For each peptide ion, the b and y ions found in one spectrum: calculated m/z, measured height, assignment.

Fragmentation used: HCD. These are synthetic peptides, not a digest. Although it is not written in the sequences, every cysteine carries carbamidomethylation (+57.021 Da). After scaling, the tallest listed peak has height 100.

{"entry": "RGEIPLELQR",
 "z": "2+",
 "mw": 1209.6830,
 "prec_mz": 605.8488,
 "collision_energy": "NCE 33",
 "m_z": [175.119, 214.130, 277.158, 303.178, 333.700, 343.172, 378.224, 398.222, 416.262, 434.766, 454.764, 456.257, 545.304, 553.309, 658.388, 666.393, 755.441, 795.436, 868.525, 908.520, 997.568, 1036.579, 1054.589],
 "i": [100, 5, 15, 7, 3, 44, 6, 9, 60, 1, 2, 41, 4, 2, 3, 23, 43, 69, 20, 20, 6, 24, 30],
 "ion": ["y1", "b2", "b5^2", "y2", "b6^2", "b3", "y6^2", "b7^2", "y3", "y7^2", "b8^2", "b4", "y4", "b5", "y5", "b6", "y6", "b7", "y7", "b8", "y8", "b9", "y9"]}

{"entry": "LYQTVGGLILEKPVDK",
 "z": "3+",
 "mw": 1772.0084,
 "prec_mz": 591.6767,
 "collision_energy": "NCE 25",
 "m_z": [147.113, 262.140, 277.155, 405.213, 414.745, 458.261, 471.287, 506.261, 527.829, 556.340, 584.850, 586.356, 605.329, 634.385, 684.909, 715.398, 719.372, 748.938, 813.959, 828.483, 830.469, 832.456, 941.567, 1111.672, 1168.694, 1267.762],
 "i": [2, 1, 25, 10, 2, 5, 2, 4, 1, 5, 41, 10, 2, 20, 67, 5, 1, 100, 1, 8, 19, 1, 4, 1, 3, 1],
 "ion": ["y1", "y2", "b2", "b3", "y7^2", "y4", "y8^2", "b4", "y9^2", "y10^2", "y11^2", "y5", "b5", "y12^2", "y13^2", "y6", "b7", "y14^2", "b15^2", "y7", "y15^2", "b8", "y8", "y10", "y11", "y12"]}

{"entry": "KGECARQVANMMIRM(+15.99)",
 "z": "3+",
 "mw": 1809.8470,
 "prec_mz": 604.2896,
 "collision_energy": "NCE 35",
 "m_z": [166.053, 186.124, 315.166, 322.154, 351.671, 415.701, 435.238, 465.235, 491.238, 500.753, 557.775, 566.279, 623.295, 633.317, 668.836, 688.815, 697.319, 702.335, 745.357, 748.851, 813.373, 841.883, 882.399, 929.462, 981.468],
 "i": [100, 9, 3, 4, 5, 8, 5, 7, 1, 9, 12, 10, 7, 8, 3, 4, 5, 4, 7, 6, 11, 30, 4, 2, 3],
 "ion": ["y1", "b2", "b3", "y2", "b6^2", "b7^2", "y3", "b8^2", "y8^2", "b9^2", "b10^2", "y4", "b11^2", "y10^2", "y11^2", "b12^2", "y5", "b6", "b13^2", "y12^2", "y13^2", "y14^2", "y7", "b8", "y8"]}

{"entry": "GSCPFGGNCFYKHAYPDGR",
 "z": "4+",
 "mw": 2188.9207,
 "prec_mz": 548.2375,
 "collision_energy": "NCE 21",
 "m_z": [145.061, 175.119, 222.614, 232.140, 305.091, 408.193, 444.220, 528.905, 549.213, 553.773, 596.935, 627.307, 629.286, 678.321, 682.630, 821.365, 894.899],
 "i": [3, 1, 1, 3, 6, 1, 3, 1, 1, 1, 3, 1, 100, 1, 14, 2, 1],
 "ion": ["b2", "y1", "y4^2", "y2", "b3", "y7^2", "y4", "y13^3", "b5", "y9^2", "y15^3", "y10^2", "y16^3", "y6", "y17^3", "y14^2", "y15^2"]}